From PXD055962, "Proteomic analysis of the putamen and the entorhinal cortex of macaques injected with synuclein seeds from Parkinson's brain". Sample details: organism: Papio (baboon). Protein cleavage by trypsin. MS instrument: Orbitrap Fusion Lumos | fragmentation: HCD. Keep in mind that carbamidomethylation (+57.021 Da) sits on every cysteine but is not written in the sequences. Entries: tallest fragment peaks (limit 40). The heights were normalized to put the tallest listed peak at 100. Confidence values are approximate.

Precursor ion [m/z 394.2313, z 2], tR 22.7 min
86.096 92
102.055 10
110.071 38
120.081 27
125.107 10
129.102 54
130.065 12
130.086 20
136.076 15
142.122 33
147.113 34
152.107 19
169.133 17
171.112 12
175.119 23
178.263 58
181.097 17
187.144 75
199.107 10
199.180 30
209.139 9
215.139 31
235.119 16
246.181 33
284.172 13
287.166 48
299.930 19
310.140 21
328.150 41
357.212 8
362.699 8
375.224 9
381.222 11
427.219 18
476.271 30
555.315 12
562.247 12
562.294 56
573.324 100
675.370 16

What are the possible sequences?
LTPTEVK [0.99]

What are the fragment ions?
m/z 573.32: y5
m/z 86.10: L/I immonium
m/z 187.14: a2
m/z 129.10: y1-H2O
m/z 287.17: y5++
m/z 328.15: internal-PTE
m/z 147.11: y1
m/z 246.18: y2
m/z 215.14: b2
m/z 476.27: y4
m/z 310.14: internal-PTE-H2O
m/z 130.09: y1-NH3
m/z 427.22: internal-PTEV
m/z 181.10: internal-TP-H2O
m/z 555.32: y5-H2O
m/z 171.11: internal-TP-CO
m/z 199.11: internal-TP
m/z 102.06: E immonium
m/z 375.22: y3
m/z 357.21: y3-H2O

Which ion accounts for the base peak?
At m/z 573.324: y5, corresponding to the last 5 residues (PTEVK), charge 1+.